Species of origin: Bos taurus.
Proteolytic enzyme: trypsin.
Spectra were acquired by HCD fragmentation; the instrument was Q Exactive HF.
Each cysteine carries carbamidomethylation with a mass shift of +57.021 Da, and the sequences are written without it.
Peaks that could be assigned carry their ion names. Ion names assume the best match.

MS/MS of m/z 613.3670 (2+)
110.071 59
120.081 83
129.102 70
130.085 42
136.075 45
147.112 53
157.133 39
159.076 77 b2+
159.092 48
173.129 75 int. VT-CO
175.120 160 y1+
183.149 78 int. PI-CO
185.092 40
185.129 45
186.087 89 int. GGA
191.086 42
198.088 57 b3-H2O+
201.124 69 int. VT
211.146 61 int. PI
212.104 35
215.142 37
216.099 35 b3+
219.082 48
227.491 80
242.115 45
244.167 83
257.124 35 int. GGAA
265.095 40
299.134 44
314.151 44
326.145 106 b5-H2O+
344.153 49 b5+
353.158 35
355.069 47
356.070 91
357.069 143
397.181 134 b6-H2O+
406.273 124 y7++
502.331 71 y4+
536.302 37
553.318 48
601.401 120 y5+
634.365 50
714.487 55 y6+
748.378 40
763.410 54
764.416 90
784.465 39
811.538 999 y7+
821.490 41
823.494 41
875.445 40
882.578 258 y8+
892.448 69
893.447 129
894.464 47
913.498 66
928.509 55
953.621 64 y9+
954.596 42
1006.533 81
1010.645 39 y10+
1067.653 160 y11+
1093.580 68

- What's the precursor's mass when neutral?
  1224.719 Da, the result of (m/z minus 1.00728) times 2.

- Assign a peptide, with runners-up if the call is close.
  GTGGAAPIVTLLR (confidence 99%)

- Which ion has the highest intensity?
  You are looking at y7+ at m/z 811.538, which corresponds to the last 7 residues (PIVTLLR), charge 1+.

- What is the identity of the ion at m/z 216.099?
  m/z: 216.099 | Ion: b3+ | Description: the first 3 residues (GTG), charge 1+